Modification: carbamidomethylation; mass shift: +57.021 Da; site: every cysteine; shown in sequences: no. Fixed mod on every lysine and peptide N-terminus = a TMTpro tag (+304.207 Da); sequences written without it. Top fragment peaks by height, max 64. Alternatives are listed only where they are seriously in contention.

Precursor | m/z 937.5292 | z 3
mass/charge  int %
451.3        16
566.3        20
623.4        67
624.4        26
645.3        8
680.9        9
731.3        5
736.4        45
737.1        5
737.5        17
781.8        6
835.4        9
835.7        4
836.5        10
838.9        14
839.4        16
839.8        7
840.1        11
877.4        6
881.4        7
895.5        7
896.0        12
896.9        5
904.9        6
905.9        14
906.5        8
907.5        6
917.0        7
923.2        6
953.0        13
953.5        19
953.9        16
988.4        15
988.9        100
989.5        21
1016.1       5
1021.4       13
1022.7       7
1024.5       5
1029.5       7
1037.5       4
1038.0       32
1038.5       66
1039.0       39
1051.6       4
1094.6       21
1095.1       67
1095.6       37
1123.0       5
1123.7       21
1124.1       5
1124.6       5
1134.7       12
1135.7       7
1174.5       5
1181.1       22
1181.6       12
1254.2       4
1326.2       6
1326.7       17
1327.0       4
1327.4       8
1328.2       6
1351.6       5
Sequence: KFGFAEATTDLDAVLGDK, secure
Intensity explained: 54%
Cleavages seen: 10 of 17
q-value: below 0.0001
From protein: Myo-inositol 2-dehydrogenase (KY5_0161c, A0A291Q0G0)
Residues: 452-469
Neutral mass: 2809.566 Da
Order not shown by the fragments: F2-E6, A7-D10
Explained peaks: y1 = 451.3 | y2 = 566.3 | y3 = 623.4 | y3 isotope = 624.4 | b6(2+) = 645.3 | y4 = 736.4 | y5 = 835.4 | b10(2+) = 839.4 | b11(2+) = 896.0 | y6 = 906.5 | y6 isotope = 907.5 | b12(2+) = 953.5 | b13(2+) = 988.9 | y7 = 1021.4 | y17(2+) = 1037.5 | b14(2+) = 1038.5 | b15(2+) = 1095.1 | b16(2+) = 1123.0 | y8 = 1134.7 | y8 isotope = 1135.7 | b17(2+) = 1181.1

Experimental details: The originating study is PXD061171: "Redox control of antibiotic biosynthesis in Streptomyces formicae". This sample is of Streptomyces formicae origin. Experimental condition: material: whole-cell biomass; medium: SFM agar; time: 5 days growth. Enzyme used for proteolysis: trypsin. Fragmentation: CID; instrument: Orbitrap Eclipse. Expect fragment mass errors of up to 0.5 m/z.